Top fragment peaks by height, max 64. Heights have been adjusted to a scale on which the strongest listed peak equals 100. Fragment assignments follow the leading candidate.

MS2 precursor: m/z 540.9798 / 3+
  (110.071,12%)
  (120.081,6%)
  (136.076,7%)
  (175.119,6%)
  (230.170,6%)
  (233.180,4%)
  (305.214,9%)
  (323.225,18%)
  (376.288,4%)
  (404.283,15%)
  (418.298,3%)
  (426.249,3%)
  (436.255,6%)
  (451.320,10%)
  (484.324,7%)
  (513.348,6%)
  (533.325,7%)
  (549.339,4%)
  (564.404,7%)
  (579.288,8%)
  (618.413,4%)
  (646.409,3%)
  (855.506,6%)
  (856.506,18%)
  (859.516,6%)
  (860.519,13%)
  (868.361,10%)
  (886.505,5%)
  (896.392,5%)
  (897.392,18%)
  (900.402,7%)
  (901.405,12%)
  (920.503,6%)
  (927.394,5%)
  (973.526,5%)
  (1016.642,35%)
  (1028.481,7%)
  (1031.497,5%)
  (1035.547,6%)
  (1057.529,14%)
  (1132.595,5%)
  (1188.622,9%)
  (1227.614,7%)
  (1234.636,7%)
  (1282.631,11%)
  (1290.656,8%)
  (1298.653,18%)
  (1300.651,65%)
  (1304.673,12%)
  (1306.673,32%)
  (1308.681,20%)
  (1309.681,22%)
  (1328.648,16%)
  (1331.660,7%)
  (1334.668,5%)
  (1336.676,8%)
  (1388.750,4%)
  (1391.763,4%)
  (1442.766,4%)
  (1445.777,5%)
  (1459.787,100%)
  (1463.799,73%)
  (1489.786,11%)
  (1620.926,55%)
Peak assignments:
451.320 → y1 +K(tmtpro)
564.404 → y2 +I
973.526 → y7
436.255 → b1 +(tmtpro)-M
549.339 → b2 +L
1057.529 → b8
1620.926 → prec
305.214 → whole tag
ID: (tmtpro)-MLVSGAGDIK(tmtpro) with a sodium ion in place of a proton (+21.982 Da); the site is not settled 40%

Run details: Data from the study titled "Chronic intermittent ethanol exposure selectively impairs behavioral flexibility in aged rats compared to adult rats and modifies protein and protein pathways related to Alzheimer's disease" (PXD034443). Sample species: Rattus norvegicus. Recorded for this sample: material: hippocampus; time: aged (70 weeks old at start); tmt mix: ethanol gavage and water gavage rats; fraction: 11. Proteolysis was carried out with trypsin. For these measurements the instrument was Q Exactive HF.